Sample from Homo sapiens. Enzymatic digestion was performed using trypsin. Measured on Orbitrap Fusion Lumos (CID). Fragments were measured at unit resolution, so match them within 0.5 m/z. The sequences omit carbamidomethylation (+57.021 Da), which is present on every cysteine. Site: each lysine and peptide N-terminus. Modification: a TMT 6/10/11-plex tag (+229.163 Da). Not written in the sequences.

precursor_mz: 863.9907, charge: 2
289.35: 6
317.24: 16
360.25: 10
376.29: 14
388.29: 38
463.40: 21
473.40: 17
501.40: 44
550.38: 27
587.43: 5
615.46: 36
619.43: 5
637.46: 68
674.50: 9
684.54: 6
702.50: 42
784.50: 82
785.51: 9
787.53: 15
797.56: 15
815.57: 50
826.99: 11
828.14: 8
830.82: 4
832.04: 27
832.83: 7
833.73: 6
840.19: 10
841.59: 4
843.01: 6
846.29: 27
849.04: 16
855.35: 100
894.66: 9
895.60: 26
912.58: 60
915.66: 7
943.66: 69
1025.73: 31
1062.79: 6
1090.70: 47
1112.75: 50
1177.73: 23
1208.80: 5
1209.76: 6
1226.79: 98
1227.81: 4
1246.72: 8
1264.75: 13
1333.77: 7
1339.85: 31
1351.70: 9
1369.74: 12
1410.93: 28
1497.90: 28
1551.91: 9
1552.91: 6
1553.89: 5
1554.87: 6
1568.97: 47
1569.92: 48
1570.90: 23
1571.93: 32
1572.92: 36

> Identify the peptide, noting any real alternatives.
- SAINSLQFSSSK - confident, 99%

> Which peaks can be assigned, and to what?
a1 = 289.35; b1 = 317.24; a2 = 360.25; y1 = 376.29; b2 = 388.29; y2 = 463.40; a3 = 473.40; b3 = 501.40; y3 = 550.38; a4 = 587.43; b4 = 615.46; y4-H2O = 619.43; y4 = 637.46; a5 = 674.50; b5-H2O = 684.54; b5 = 702.50; y5 = 784.50; y5 isotope = 785.51; a6 = 787.53; b6-H2O = 797.56; b6 = 815.57; precursor-H2O 2+ = 855.35; y6-H2O = 894.66; y6-NH3 = 895.60; y6 = 912.58; a7 = 915.66; b7 = 943.66; y7 = 1025.73; a8 = 1062.79; b8 = 1090.70; y8 = 1112.75; b9 = 1177.73; y9-H2O = 1208.80; y9-NH3 = 1209.76; y9 = 1226.79; y9 isotope = 1227.81; b10-H2O = 1246.72; b10 = 1264.75; b11-H2O = 1333.77; y10 = 1339.85; b11 = 1351.70; y11 = 1410.93

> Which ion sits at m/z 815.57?
It is b6 at m/z 815.57: the first 6 residues (SAINSL), charge 1+.